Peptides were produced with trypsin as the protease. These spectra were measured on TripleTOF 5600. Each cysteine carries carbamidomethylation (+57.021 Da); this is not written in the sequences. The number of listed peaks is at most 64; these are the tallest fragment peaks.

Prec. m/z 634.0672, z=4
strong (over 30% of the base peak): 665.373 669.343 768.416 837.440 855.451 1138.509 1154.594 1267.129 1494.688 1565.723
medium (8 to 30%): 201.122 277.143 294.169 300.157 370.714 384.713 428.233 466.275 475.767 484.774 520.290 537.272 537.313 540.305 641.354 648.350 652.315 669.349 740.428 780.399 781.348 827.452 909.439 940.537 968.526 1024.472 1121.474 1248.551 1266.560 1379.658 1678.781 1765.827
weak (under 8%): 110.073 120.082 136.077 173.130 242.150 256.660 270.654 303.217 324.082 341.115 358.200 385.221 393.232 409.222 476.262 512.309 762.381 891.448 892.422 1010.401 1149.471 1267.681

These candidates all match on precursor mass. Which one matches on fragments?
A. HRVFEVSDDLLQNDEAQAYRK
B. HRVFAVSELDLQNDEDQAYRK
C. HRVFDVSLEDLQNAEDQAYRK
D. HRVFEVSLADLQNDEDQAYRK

D

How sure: 99%
Interpreted peaks: 110.073 H immonium, 120.082 F immonium, 136.077 Y immonium, 173.130 int SL-CO, 201.122 int SL, 242.150 int LQ, 270.654 b4(2+), 277.143 b2-NH3, 294.169 b2, 300.157 int LAD, 303.217 y2, 384.713 b6(2+), 393.232 b3, 428.233 b7(2+), 466.275 y3, 475.767 b8-H2O(2+), 476.262 b8-NH3(2+), 484.774 b8(2+), 512.309 a4, 520.290 b9(2+), 537.313 y4, 540.305 b4, 641.354 a5, 648.350 y5-NH3, 652.315 b5-NH3, 665.373 y5, 669.349 b5, 762.381 y6-H2O, 768.416 b6, 780.399 y6, 827.452 a7, 837.440 b7-H2O, 855.451 b7, 891.448 y7-H2O, 892.422 y7-NH3, 909.439 y7, 940.537 a8, 968.526 b8, 1024.472 y8, 1121.474 y9-NH3, 1138.509 y9, 1154.594 b10, 1248.551 y10-H2O, 1266.560 y10, 1267.129 parent(2+), 1267.681 b11, 1379.658 y11, 1494.688 y12, 1565.723 y13, 1678.781 y14, 1765.827 y15